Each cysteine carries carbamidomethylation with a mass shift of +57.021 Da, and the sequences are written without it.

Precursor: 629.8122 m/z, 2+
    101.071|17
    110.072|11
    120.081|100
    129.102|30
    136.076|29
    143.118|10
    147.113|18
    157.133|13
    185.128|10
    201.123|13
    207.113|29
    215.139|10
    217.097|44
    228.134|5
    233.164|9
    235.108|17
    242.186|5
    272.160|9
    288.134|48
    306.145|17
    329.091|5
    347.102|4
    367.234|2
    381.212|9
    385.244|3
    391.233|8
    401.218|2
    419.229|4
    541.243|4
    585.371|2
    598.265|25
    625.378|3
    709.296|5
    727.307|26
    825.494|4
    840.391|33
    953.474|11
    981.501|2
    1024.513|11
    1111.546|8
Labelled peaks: 120.08 -> imm(F) | 129.10 -> y1-H2O+ | 136.08 -> imm(Y) | 147.11 -> y1+ | 157.13 -> internal-AL-CO | 185.13 -> internal-AL | 201.12 -> y2-NH3+ | 207.11 -> a2+ | 217.10 -> b2-H2O+ | 235.11 -> b2+ | 272.16 -> internal-SAL | 288.13 -> b3-H2O+ | 306.15 -> b3+ | 329.09 -> internal-EGC-H2O | 347.10 -> internal-EGC | 381.21 -> y3+ | 385.24 -> internal-SALL | 391.23 -> a4+ | 401.22 -> b4-H2O+ | 419.23 -> b4+ | 541.24 -> y4+ | 598.27 -> y5+ | 709.30 -> y6-H2O+ | 727.31 -> y6+ | 840.39 -> y7+ | 953.47 -> y8+ | 1024.51 -> y9+ | 1111.55 -> y10+
Possible identities:
* FSALLEGCYAK | secure, 99%
Monoisotopic mass: 1257.6064 Da
Precursor error: +2.8 ppm
Matched intensity: 87%
Species: Capra hircus
Residues whose order the peaks leave open: Y9-A10

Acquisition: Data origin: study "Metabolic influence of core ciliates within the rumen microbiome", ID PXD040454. The material is from Capra hircus. Conditions of this sample: material: rumen fluid. Proteins were digested with trypsin. Acquired on Q Exactive HF.